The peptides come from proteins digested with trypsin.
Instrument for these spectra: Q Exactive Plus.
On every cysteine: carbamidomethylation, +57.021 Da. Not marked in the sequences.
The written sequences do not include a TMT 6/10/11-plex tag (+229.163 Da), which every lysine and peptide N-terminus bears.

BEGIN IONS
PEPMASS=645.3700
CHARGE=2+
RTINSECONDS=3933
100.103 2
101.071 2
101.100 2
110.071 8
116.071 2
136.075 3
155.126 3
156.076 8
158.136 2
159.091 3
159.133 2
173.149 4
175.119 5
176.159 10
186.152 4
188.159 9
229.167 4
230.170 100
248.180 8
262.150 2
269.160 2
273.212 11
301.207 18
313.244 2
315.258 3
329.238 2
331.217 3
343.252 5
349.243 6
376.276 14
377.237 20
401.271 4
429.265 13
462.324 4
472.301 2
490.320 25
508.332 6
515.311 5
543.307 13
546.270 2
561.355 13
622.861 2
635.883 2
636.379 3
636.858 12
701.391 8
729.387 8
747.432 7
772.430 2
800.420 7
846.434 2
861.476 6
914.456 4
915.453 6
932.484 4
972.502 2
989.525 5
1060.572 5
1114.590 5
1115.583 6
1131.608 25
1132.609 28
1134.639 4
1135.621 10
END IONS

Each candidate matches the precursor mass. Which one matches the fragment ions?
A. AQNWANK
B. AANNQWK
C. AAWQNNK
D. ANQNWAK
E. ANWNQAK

Best fit: A
Match counts for b and y ions: 12 for A, 4 for B, 6 for C, 6 for D and 4 for E.

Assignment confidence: 0.99
Marked peaks: 101.07 is imm(Q) | 159.09 is imm(W) | 230.17 is whole tag | 273.21 is a1 | 301.21 is b1 | 376.28 is y1 | 401.27 is a2 | 429.27 is b2 | 490.32 is y2 | 515.31 is a3 | 543.31 is b3 | 561.36 is y3 | 636.86 is precursor-NH3 2+ | 701.39 is a4 | 729.39 is b4 | 747.43 is y4 | 772.43 is a5 | 800.42 is b5 | 861.48 is y5 | 914.46 is b6 | 972.50 is y6-NH3 | 989.53 is y6